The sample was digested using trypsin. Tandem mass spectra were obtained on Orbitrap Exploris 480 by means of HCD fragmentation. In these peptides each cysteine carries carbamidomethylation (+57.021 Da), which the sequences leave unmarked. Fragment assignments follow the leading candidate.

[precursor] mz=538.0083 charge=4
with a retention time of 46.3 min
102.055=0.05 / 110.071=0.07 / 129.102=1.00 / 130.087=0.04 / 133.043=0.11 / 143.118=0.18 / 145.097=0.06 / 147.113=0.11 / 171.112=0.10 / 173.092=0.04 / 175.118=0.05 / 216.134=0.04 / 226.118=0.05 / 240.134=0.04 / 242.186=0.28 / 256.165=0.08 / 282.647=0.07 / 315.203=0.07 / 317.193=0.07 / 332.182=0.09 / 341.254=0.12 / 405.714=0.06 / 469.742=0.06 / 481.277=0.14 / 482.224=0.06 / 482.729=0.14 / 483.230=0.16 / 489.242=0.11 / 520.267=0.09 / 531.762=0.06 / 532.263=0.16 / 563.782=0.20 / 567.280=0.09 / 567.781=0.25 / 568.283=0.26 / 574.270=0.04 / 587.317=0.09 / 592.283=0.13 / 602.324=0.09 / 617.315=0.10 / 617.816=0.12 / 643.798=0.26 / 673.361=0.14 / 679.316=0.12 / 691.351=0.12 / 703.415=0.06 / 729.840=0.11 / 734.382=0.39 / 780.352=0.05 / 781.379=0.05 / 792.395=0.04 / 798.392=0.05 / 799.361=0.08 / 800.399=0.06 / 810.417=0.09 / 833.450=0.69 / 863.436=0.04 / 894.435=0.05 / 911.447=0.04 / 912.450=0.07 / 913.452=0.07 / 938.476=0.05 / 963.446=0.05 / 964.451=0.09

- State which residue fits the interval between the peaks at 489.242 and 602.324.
  The peaks are 113.082 apart, matching leucine or isoleucine (L/I) with residue mass 113.084.

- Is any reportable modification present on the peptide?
  No, none.

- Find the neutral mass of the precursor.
  2148.004 Da, the result of (m/z minus 1.00728) times 4.

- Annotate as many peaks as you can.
  175.118 -> y1 +R | 317.193 -> y3 +AA | 489.242 -> y5 +GD | 602.324 -> y6 +I | 673.361 -> y7 +A | 810.417 -> y8 +H | 405.714 -> y8 2+ | 938.476 -> y10 +GA | 469.742 -> y10 2+ | 520.267 -> y11 2+ +T | 563.782 -> y12 2+ +S | 643.798 -> y13 2+ +C | 679.316 -> y14 2+ +A | 729.840 -> y15 2+ +T | 592.283 -> b6 | 691.351 -> b7 +V | 792.395 -> b8 +T | 863.436 -> b9 +A | 574.270 -> b6-H2O | 110.071 -> imm H | 133.043 -> imm C(cam)

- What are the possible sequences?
  - GPNHSVVTACSTGAHAIGDAAR (prob. 0.99)